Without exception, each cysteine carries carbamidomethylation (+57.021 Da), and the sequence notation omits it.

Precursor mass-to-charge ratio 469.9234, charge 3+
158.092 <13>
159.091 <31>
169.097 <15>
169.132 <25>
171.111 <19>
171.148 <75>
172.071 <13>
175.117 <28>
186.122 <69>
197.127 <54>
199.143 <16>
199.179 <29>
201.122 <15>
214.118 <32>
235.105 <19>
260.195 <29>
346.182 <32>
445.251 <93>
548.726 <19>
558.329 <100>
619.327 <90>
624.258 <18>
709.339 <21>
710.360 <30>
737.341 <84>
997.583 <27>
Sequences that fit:
  GLGADSTLILVNGR with a sodium ion in place of a proton (+21.982 Da); the site is not settled (0.90)
Neutral mass: 1406.748 Da
Annotation:
y1-NH3 158.092
b2 171.111
internal NG 172.071
y1 175.117
internal VN-CO 186.122
internal VN 214.118
y3 346.182
y4 445.251
y5 558.329
y12^2+ 619.327
b7 624.258
b8 737.341

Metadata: The proteins had been digested by trypsin. The data come from Q Exactive.